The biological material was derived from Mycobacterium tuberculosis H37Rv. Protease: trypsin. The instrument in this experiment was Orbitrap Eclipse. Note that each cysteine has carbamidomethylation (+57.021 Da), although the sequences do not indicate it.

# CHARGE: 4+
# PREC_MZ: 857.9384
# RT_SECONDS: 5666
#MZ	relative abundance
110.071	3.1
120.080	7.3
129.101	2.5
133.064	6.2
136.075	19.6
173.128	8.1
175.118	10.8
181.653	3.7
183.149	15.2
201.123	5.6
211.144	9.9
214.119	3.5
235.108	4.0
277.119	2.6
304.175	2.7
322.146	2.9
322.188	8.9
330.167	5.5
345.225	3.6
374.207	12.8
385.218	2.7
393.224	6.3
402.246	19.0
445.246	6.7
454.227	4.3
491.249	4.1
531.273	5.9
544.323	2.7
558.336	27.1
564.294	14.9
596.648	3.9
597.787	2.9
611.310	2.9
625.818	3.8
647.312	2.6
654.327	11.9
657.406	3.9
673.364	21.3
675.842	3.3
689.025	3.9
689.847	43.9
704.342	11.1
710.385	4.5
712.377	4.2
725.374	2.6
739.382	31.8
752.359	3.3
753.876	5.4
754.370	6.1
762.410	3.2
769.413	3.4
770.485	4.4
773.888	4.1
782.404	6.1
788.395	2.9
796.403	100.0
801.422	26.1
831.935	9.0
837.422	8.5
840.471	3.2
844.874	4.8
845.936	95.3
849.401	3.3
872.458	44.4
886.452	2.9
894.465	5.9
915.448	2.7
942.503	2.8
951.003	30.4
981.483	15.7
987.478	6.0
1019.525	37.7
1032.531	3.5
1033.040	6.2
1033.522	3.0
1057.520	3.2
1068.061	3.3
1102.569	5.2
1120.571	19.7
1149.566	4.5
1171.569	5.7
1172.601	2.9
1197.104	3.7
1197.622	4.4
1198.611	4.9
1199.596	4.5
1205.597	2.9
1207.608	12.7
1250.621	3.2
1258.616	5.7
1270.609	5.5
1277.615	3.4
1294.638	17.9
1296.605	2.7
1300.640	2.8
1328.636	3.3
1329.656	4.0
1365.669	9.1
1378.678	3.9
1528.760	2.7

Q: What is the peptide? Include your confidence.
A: AIHAGYRPDPATGAVNVPIYASSTFAQDGVGGLR - confident, 99%

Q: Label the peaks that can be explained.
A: 110.071 H immonium, 120.080 F immonium, 136.075 Y immonium, 175.118 y1, 183.149 int. PI-CO, 211.144 int. PI, 214.119 int. VN, 235.108 int. YA, 304.175 b3-H2O, 322.188 b3, 345.225 y3, 374.207 int. PIY, 385.218 y4-NH3, 393.224 b4, 402.246 y4, 445.246 int. PIYA, 491.249 b9++, 531.273 b16+++, 558.336 y6, 564.294 b17+++, 596.648 b18+++, 625.818 b12++, 654.327 b13++, 673.364 y7, 689.847 b14++, 712.377 b21+++, 739.382 b15++, 769.413 b7, 796.403 b16++, 801.422 y8, 837.422 b17-NH3++, 845.936 b17++, 872.458 y9, 894.465 b18++, 951.003 b19++, 981.483 b9, 1019.525 y10, 1032.531 b20++, 1033.040 b20++ M+1, 1068.061 b21++, 1102.569 y11-H2O, 1120.571 y11, 1197.104 b24-NH3++, 1207.608 y12, 1250.621 b12, 1277.615 y13-NH3, 1294.638 y13, 1365.669 y14, 1378.678 b14

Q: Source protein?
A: Cystathionine gamma-synthase (metB, P9WGB7), residues 18 to 51.

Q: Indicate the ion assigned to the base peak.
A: Assignment for m/z 796.403: b16++, i.e. the first 16 residues (AIHAGYRPDPATGAVN), charge 2+.